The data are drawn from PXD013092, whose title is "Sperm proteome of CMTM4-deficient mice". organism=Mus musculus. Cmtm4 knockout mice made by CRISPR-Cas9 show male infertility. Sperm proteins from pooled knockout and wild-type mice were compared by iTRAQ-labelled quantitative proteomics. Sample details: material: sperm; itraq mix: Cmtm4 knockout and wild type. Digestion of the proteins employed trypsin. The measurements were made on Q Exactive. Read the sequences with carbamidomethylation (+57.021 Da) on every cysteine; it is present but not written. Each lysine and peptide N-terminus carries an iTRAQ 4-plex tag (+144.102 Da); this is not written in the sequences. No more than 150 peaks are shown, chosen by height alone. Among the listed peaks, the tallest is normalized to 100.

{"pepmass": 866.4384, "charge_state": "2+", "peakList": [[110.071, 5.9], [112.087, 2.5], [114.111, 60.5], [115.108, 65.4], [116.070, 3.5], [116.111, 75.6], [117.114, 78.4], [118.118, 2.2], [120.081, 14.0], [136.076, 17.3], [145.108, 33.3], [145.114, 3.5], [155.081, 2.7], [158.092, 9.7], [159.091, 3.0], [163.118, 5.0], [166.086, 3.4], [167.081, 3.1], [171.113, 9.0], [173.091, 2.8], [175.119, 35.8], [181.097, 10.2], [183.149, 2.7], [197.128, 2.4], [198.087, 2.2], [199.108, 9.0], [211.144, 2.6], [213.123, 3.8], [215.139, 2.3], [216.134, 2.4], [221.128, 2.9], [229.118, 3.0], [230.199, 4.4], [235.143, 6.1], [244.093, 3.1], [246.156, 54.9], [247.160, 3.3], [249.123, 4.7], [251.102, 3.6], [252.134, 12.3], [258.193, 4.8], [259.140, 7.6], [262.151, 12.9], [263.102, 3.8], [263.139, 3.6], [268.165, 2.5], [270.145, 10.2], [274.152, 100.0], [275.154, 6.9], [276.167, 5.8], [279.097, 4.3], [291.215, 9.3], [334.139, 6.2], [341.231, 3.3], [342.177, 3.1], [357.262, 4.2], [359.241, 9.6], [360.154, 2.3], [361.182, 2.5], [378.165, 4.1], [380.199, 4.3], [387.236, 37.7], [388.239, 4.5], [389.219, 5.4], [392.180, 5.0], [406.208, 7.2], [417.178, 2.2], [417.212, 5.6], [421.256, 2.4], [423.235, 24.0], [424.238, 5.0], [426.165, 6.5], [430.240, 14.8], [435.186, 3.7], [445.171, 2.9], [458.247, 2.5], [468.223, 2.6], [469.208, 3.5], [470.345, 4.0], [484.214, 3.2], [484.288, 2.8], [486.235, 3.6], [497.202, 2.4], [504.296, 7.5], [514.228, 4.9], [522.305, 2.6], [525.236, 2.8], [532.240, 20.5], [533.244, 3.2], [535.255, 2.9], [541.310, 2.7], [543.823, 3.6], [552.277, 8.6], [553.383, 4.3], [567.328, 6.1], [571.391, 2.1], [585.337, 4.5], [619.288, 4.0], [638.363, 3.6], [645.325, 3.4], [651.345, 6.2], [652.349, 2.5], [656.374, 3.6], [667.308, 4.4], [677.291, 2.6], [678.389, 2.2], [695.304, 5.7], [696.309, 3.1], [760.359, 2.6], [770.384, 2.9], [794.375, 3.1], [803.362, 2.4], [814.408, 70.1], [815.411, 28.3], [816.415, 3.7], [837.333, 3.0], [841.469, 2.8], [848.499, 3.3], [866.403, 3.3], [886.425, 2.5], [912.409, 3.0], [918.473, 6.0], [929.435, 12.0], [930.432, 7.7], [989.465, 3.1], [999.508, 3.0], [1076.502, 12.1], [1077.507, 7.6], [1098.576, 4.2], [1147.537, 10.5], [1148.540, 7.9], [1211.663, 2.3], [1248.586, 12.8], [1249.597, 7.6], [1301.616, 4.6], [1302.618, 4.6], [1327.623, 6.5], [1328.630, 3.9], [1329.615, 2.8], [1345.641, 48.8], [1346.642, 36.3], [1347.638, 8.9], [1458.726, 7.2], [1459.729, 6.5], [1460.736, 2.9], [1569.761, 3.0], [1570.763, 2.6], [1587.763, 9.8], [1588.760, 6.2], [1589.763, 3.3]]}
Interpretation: ELPTAFDYVEFTR, 99%
Mods: only the fixed ones
Molecular formula: C78[13C]3H118N17[15N]O24
Theoretical neutral mass: 1730.8637 Da
Error: -0.9 ppm
Matched intensity: 82%
Bond coverage: 12 of 12
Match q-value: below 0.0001
Species: Mus musculus
Order not fixed by the main ion series: none
Fragment annotation: 274.152 = b1 | 117.114 = tag reporter | 116.111 = tag reporter | 814.408 = y6 | 115.108 = tag reporter | 114.111 = tag reporter | 246.156 = a1 | 1345.641 = y11 | 387.236 = b2 | 1346.642 = y11 isotope | 175.119 = y1 | 145.108 = tag ion | 815.411 = y6 isotope | 423.235 = y3 | 532.240 = int PTAFD | 136.076 = Imm-Y | 120.081 = Imm-F | 1248.586 = y10 | 252.134 = int PTA-H2O | 1076.502 = y8 | 929.435 = y7 | 1147.537 = y9 | 270.145 = int PTA | 181.097 = int PT-H2O | 158.092 = y1-NH3 | 359.241 = a2 | 171.113 = int PT-CO | 199.108 = int PT | 1347.638 = y11 2nd isotope | 552.277 = y4 | 1148.540 = y9 isotope | 930.432 = y7 isotope | 259.140 = y2-NH3 | 1249.597 = y10 isotope | 1077.507 = y8 isotope | 1458.726 = y12 | 406.208 = y3-NH3 | 275.154 = b1 isotope | 426.165 = int FDY | 1459.729 = y12 isotope | 1327.623 = y11-H2O | 651.345 = y5 | 334.139 = int AFD | 235.143 = int YV-CO | 567.328 = b4-H2O | 918.473 = b7 | 276.167 = y2 | 695.304 = int PTAFDY | 417.212 = int PTAF | 424.238 = y3 isotope | 392.180 = int YVE | 249.123 = int FT | 388.239 = b2 isotope | 585.337 = b4 | 279.097 = int DY | 378.165 = int DYV | 1328.630 = y11-H2O isotope | 263.102 = int FD | 435.186 = int TAFD | 816.415 = y6 2nd isotope | 263.139 = int YV | 656.374 = b5 | 638.363 = b5-H2O | 251.102 = int DY-CO | 247.160 = a1 isotope | 533.244 = int PTAFD isotope | 696.309 = int PTAFDY isotope | 912.409 = y7-NH3 | 229.118 = int VE | 1460.736 = y12 2nd isotope | 535.255 = y4-NH3 | 221.128 = int FT-CO | 173.091 = int TA | 525.236 = int FDYV | 484.288 = b3 | 183.149 = int LP-CO | 155.081 = int TA-H2O | 211.144 = int LP | 112.087 = Imm-R-NH3 | 652.349 = y5 isotope | 497.202 = int AFDY | 118.118 = tag reporter isotope